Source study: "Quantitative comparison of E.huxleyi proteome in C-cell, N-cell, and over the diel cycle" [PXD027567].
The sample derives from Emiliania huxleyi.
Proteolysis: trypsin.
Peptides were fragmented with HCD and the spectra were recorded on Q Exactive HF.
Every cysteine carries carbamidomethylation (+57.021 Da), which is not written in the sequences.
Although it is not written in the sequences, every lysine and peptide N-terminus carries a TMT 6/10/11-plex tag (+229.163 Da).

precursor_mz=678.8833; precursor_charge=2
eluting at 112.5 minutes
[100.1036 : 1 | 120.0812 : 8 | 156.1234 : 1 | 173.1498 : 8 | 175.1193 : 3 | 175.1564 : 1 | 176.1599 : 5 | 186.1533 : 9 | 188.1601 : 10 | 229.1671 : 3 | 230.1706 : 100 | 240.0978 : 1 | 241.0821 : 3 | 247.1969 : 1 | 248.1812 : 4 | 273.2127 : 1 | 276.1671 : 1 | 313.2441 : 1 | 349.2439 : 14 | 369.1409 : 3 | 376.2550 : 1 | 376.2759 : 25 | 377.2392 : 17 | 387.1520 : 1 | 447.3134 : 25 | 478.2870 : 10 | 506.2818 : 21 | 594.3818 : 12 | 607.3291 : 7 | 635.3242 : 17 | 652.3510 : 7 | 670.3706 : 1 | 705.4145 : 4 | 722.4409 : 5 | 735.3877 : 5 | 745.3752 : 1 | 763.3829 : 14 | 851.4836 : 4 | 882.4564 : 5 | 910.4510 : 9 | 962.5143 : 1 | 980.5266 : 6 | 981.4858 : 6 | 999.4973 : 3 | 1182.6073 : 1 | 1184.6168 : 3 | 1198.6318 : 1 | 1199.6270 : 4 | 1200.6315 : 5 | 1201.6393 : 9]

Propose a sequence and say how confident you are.
* FEEQFAK, probability 99%

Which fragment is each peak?
  120.0812 Imm-F
  230.1706 cleaved tag
  349.2439 a1
  369.1409 int(EEQ-H2O)
  376.2759 y1
  377.2392 b1
  387.1520 int(EEQ)
  447.3134 y2
  478.2870 a2
  506.2818 b2
  594.3818 y3
  607.3291 a3
  635.3242 b3
  670.3706 precursor-NH3++
  705.4145 y4-NH3
  722.4409 y4
  735.3877 a4
  745.3752 b4-H2O
  763.3829 b4
  851.4836 y5
  882.4564 a5
  910.4510 b5
  962.5143 y6-H2O
  980.5266 y6
  981.4858 b6

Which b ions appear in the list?
b1, b2, b3, b4, b5 and b6.

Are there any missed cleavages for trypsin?
Missed cleavages: none.

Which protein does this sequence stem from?
Adenosylhomocysteinase (EHUX00137_LOCUS45828, A0A6V2YQE6), residues 177 to 183 (shared; other genes: 2).

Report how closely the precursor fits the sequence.
The error is +2.2 ppm relative to the theoretical m/z of 678.8818.